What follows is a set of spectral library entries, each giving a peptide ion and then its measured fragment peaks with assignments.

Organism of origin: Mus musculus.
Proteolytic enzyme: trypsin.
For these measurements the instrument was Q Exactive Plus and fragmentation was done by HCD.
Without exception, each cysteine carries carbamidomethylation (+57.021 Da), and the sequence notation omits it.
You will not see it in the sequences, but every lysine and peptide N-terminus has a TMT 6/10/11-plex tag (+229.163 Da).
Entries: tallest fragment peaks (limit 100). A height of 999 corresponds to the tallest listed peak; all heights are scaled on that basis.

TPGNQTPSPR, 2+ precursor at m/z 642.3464
101.071=20 = Imm-Q
107.967=110
110.071=65
112.087=24 = Imm-R-17
115.087=53
120.432=15
140.081=88
155.081=60 = int(PG)
157.097=19 = int(PS-28)
158.092=77 = y1-17
159.076=33
164.920=32
167.081=21 = int(PS-18)
173.149=153
175.118=171 = y1
175.156=119
176.159=187
185.091=24 = int(PS)
186.152=74
188.159=68
212.139=128
229.167=21
230.169=999 = intact tag
235.344=28
235.355=18
243.108=17 = int(NQ)
248.179=21
255.144=597 = y2-17
259.196=73
262.206=19
267.107=19
269.124=107 = int(PGN)
272.171=154 = y2
286.151=31
287.190=240
299.171=25
300.170=24
303.222=580 = a1
308.684=56
331.217=860 = b1
341.192=19 = y3-18
342.176=23 = y3-17
352.161=19
369.186=19
376.275=29
397.182=62 = int(PGNQ)
397.205=20
405.719=31
414.724=24
426.012=27
439.229=127 = y4-17
456.254=216 = y4
463.192=19
477.242=49 = y9^2
480.218=68
485.290=46 = b3
498.228=31 = int(PGNQT)
513.277=31
540.276=22 = y5-17
557.303=98 = y5
571.339=24 = a4
583.831=95
598.319=26
598.822=29
599.333=93 = b4
610.902=132
616.359=30
620.333=361
627.343=62
633.342=168 = precursor-18^2
659.437=19
682.314=27
685.361=66 = y6
727.390=188 = b5
784.414=56
799.402=26 = y7
800.443=20 = a6
810.429=32 = b6-18
828.440=148 = b6
856.423=101 = y8
909.448=99
923.463=21
935.463=30 = y9-18
936.452=59 = y9-17
953.475=843 = y9
1010.497=57
1012.515=26 = b8
1054.527=102
1081.519=21
1082.536=58
1083.529=61
1091.520=32
1093.528=20
1109.543=27
1111.542=29
1125.566=125
1126.560=273
1128.568=274
Probability correct: 99%

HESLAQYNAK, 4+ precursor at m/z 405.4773
101.071=116 = Imm-Q
102.055=28 = Imm-E
107.049=23
110.071=31 = Imm-H
113.071=20
119.049=70
120.080=42
124.039=32
136.075=999 = Imm-Y
141.065=22
147.043=11
170.120=24
173.127=11 = int(SL-28)
176.159=20
185.128=12 = int(LA)
188.159=23
200.102=38 = int(AQ)
201.123=10 = int(SL)
202.085=12
230.169=350 = intact tag
231.154=57
233.091=20
243.670=108
247.106=63
248.179=26
248.638=79 = b2^2
269.151=47
278.112=10 = int(YN)
278.156=33
279.662=288
283.149=159 = b3-18^2
292.154=396 = b3^2
300.685=32
313.242=11
325.693=144
334.698=167
338.511=13
339.690=240 = b4-18^2
348.696=256 = b4^2
350.716=10
364.714=20
367.227=122 = b1
375.209=18 = b5-18^2
375.271=24
376.274=568 = y1
384.214=181 = b5^2
392.727=63
430.262=10
439.730=20 = b6-17^2
444.760=74
447.311=331 = y2
448.242=44 = b6^2
489.358=39
496.269=88 = b2
507.263=21
513.293=24
529.824=11
530.327=20
531.331=31
544.327=255 = y3-17
561.352=71 = y3
565.291=117 = b3-18
572.321=28
582.906=11
582.945=16
583.301=331 = b3
598.312=33
659.462=102
668.389=55 = a4
678.372=54 = b4-18
696.383=163 = b4
707.388=42 = y4-17
711.395=11
767.421=176 = b5
895.474=44 = b6
Probability correct: 99%

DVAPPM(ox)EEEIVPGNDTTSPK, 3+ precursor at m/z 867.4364
102.055=36 = Imm-E
110.071=14
136.075=30
155.081=41 = int(PG)
175.118=18
197.127=22 = int(VP)
213.085=14
230.169=141 = intact tag
231.096=16 = int(EE-28)
241.080=82 = int(EE-18)
241.127=14
245.094=22 = int(PM(ox))
245.179=12
248.179=15
259.091=120 = int(EE)
269.123=69 = int(PGN)
274.186=22
278.148=38
306.679=164
342.146=104 = int(PPM(ox))
345.195=67 = b1
352.111=19
355.206=96
370.121=37 = int(EEE-18)
372.174=12 = int(EEI)
374.135=41 = int(PM(ox)E)
376.273=124 = y1
384.149=115 = int(PGND)
388.132=66 = int(EEE)
396.724=21
406.126=13 = int(M(ox)EE)
407.190=18
416.268=49 = a2
428.723=107
433.295=15
443.193=20
444.263=156 = b2
450.160=19
461.245=36
467.186=25
471.188=147 = int(PPM(ox)E)
472.323=21
473.326=532 = y2
485.196=14 = int(PGNDT)
487.305=40 = a3
493.244=110
503.177=23 = int(PM(ox)EE)
514.297=48
515.300=999 = b3
525.766=58
536.233=29
542.347=16 = y3-18
555.289=13
557.764=56
560.357=156 = y3
564.296=33 = y9-18^2
564.790=23 = y9-17^2
572.236=33
572.799=21
573.300=166 = y9^2
581.282=20
590.287=58
600.230=137 = int(PPM(ox)EE)
612.352=131 = b4
622.284=16
622.835=24 = y10^2
632.220=33 = int(PM(ox)EEE)
636.318=13
655.265=13
661.404=112 = y4
665.274=64
701.276=27
711.261=21
729.271=165 = int(PPM(ox)EEE)
762.450=119 = y5
764.443=18
778.357=24
792.441=33 = b6-64
814.361=15
842.356=35
856.437=130 = b6
877.487=28
921.478=17 = b7-64
941.419=18
985.480=57 = b7
991.523=17 = y7
1048.543=43 = y8
1050.529=16 = b8-64
1114.515=19 = b8
1127.577=29 = y9-18
1144.588=13
1145.593=366 = y9
1179.569=31 = b9-64
1243.563=79 = b9
1244.545=30
1244.667=15 = y10
1292.648=19 = b10-64
1356.647=27 = b10
1391.710=14 = b11-64
1455.714=24 = b11
Probability correct: 99%